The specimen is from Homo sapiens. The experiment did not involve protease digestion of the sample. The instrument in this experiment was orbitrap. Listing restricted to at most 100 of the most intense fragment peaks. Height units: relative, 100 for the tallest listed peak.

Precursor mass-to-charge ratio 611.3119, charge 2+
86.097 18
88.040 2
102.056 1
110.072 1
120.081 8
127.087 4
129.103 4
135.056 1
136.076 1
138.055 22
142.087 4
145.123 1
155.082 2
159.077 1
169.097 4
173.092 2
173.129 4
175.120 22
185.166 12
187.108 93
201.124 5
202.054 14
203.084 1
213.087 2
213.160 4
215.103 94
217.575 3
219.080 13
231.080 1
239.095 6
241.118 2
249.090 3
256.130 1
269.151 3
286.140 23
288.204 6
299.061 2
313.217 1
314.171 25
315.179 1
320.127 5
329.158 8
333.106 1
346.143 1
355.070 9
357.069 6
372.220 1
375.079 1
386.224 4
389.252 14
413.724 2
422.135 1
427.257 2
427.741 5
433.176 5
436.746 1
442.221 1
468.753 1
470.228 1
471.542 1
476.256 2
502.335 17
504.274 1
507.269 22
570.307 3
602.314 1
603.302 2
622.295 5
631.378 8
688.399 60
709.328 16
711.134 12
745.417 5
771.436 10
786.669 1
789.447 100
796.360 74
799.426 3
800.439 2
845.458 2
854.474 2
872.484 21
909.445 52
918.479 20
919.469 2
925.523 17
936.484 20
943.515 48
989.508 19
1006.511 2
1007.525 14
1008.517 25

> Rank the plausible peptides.
DVAM[Oxidation]TGEITLR - confident, 99%

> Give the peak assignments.
- 175.120: y1 +R
- 288.204: y2 +L
- 389.252: y3 +T
- 502.335: y4 +I
- 631.378: y5 +E
- 688.399: y6 +G
- 789.447: y7 +T
- 936.484: y8 +M[Oxidation]
- 1007.525: y9 +A
- 215.103: b2 +DV
- 286.140: b3 +A
- 433.176: b4 +M[Oxidation]
- 771.436: y7-H2O
- 386.224: y7-H2O++
- 872.484: y8-CH4SO
- 918.479: y8-H2O
- 989.508: y9-H2O
- 470.228: b5-CH4SO
- 88.040: a1
- 187.108: a2
- 159.077: internal-TG
- 219.080: internal-AM[Oxidation]
- 231.080: internal-M[Oxidation]T-H2O
- 249.090: internal-M[Oxidation]T
- 320.127: internal-AM[Oxidation]T
- 86.097: imm L/I
- 102.056: imm E

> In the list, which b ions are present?
b2, b3 and b4.

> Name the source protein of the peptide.
Lon protease homolog 2, peroxisomal (LONP2, Q86WA8), residues 764 to 774.

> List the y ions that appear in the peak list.
y1, y2, y3, y4, y5, y6, y7, y8 and y9.

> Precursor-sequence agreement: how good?
Calc. m/z 611.3108, error +1.8 ppm.